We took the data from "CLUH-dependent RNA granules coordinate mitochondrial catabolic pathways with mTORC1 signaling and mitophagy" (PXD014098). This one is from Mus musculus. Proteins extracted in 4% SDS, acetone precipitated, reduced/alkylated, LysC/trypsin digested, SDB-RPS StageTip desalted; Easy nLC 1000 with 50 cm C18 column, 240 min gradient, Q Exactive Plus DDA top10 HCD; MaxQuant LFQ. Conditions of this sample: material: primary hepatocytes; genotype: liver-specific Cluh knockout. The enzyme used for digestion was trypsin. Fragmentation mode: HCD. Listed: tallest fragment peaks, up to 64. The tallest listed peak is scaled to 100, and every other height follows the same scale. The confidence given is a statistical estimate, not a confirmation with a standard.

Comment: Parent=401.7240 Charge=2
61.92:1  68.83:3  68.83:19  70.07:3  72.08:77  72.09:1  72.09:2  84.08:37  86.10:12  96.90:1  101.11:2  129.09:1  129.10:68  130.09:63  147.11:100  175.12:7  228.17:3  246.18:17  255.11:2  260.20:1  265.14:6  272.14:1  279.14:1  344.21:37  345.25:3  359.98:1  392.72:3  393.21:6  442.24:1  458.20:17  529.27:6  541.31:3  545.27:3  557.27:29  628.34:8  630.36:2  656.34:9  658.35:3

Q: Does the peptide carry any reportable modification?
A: No, there is none to report.

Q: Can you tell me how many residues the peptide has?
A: 7 residues.

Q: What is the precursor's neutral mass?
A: 801.433 Da, found by subtracting 1.00728 from the m/z and multiplying the difference by 2.

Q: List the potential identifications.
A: DRGEVVK, 0.98

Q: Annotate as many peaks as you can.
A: 72.08 = imm(V) | 84.08 = imm(K-NH3) | 101.11 = imm(K) | 129.10 = y1-H2O | 130.09 = y1-NH3 | 147.11 = y1 | 228.17 = y2-H2O | 246.18 = y2 | 255.11 = b2-NH3 | 272.14 = b2 | 279.14 = b5++ | 344.21 = y6++ | 345.25 = y3 | 392.72 = parent-H2O++ | 393.21 = parent-NH3++ | 442.24 = int RGEV | 458.20 = b4 | 529.27 = a5 | 557.27 = b5 | 628.34 = a6 | 656.34 = b6

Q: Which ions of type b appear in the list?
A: b2, b4, b5 and b6.

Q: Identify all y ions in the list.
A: y1, y2, y3 and y6.

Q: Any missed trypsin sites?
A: 1: after R2.